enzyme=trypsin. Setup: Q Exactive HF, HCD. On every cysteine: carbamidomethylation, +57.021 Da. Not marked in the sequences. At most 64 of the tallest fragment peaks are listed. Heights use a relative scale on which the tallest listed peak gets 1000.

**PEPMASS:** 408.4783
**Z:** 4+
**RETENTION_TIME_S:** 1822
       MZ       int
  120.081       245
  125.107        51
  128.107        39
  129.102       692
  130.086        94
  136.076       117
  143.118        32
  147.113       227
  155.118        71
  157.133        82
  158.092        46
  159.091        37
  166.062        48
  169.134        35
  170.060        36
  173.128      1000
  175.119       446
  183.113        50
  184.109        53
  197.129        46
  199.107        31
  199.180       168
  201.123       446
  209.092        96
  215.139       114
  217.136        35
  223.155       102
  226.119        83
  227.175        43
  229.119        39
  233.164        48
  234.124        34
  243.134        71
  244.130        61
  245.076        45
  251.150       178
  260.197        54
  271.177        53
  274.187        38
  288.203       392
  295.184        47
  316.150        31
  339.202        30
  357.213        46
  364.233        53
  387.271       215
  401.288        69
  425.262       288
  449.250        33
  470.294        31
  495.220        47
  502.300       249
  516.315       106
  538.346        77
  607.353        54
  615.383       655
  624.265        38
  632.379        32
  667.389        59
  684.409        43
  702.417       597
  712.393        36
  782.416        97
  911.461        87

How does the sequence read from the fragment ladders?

The 4+ precursor at m/z 408.4783 corresponds to a neutral mass of 1629.884 Da.

y series | from C-terminus | start H2O + H+ (19.018):
y1 175.119: +156.101 = R
y2 288.203: +113.084 = L/I
y3 425.262: +137.059 = H
y4 538.346: +113.084 = L/I
y5 667.389: +129.043 = E
y6 782.416: +115.027 = D
y7 911.461: +129.045 = E
Delta (MH+ - last y): 719.43 = a stretch of undetermined residues

b series from the N-terminal end, starting value H+ (1.007):
b2 244.130: +243.123 = perhaps D + K, or R + S (order unknown)
b3 357.213: +113.083 = L/I
b4 470.294: +113.081 = L/I
b5 607.353: +137.059 = H

Given the precursor mass, the b ion at 607.353 and the y ion at 911.461 break bonds that are 113.08 apart: L/I

Reading, N- to C-terminus: [gap 243.123]LLHLEDELHLR (unresolved stretches are given as masses). Leu and Ile weigh the same, so both are written L.

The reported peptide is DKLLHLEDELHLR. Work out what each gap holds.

DK accounts for the 243.123 gap (calc. 243.122).
The peptide's calculated mass is 1629.884 Da.

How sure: near certain, 99%
Identified fragments: [(158.092, "y1-NH3"), (175.119, "y1"), (226.119, "b2-H2O"), (244.130, "b2"), (271.177, "y2-NH3"), (288.203, "y2"), (339.202, "b3-H2O"), (357.213, "b3"), (364.233, "internal LLH"), (425.262, "y3"), (470.294, "b4"), (495.220, "internal HLED"), (538.346, "y4"), (607.353, "b5"), (667.389, "y5"), (782.416, "y6"), (911.461, "y7")]